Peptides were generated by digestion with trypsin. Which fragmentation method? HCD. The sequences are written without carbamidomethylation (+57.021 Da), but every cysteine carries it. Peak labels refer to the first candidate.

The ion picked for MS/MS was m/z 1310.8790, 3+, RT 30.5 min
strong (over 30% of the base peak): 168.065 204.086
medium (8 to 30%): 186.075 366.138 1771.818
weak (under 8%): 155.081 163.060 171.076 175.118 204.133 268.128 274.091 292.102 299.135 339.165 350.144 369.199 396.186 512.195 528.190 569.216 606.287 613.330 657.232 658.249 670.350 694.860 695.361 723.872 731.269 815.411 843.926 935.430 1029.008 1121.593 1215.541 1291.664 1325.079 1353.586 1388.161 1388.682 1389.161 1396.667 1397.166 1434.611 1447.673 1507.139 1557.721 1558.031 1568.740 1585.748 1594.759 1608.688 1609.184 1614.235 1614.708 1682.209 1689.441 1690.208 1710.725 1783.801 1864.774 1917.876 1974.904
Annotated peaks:
y4²⁺	268.128
y5 +A	606.287
y8 +PTM	935.430
oxonium HexNAc-2H2O	168.065
oxonium HexNAc-H2O	186.075
oxonium HexNAc	204.086
oxonium HexHexNAc	366.138
oxonium HexHexNAcFuc	512.195
oxonium Hex2HexNAc	528.190
Y0	1568.740
Y1	1771.818
Y1+Fuc	1917.876
Y2	1974.904
Match: AFNSTLPTMAQMEK plus an N-glycan near 2362 Da; its composition is open, probability 0.90
Observed mass: 3929.615 Da